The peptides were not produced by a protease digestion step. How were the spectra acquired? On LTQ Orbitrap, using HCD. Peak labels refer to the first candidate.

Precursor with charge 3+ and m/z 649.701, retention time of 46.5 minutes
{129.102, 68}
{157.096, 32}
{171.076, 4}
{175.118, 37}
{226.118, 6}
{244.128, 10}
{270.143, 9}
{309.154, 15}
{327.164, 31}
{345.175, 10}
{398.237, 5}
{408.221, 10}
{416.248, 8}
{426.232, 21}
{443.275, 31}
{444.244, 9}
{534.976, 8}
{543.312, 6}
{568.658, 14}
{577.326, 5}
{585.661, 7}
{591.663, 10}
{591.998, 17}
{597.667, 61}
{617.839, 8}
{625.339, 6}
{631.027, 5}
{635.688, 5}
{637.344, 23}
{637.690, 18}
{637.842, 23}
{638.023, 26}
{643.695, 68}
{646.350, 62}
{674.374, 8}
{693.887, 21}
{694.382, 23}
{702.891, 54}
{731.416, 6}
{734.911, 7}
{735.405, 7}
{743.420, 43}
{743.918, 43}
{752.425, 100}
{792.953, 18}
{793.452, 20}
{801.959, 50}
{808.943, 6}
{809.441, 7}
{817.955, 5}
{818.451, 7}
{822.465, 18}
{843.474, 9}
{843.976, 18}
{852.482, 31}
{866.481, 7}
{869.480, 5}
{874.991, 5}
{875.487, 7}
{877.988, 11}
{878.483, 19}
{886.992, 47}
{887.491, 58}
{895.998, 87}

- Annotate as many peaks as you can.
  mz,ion
129.102,a2
157.096,b2
175.118,y1
226.118,b3-H2O
244.128,b3
327.164,b4-H2O
345.175,b4
416.248,a5
426.232,b5-H2O
443.275,y6++
444.244,b5
543.312,b6
568.658,y14+++
597.667,y15+++
617.839,y9++
637.344,y10-H2O++
637.842,y10-NH3++
643.695,p-H2O+++
646.350,y10++
693.887,y11-H2O++
694.382,y11-NH3++
702.891,y11++
735.405,b14-H2O++
743.420,y12-H2O++
743.918,y12-NH3++
752.425,y12++
792.953,y13-H2O++
793.452,y13-NH3++
801.959,y13++
822.465,b15++
843.474,y14-H2O++
843.976,y14-NH3++
852.482,y14++
877.988,b16-H2O++
878.483,b16-H2O++ isotope
886.992,b16++
887.491,y15-NH3++
895.998,y15++

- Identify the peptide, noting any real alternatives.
  GVSTVVLGAYDLRRRER [near certain, 99%]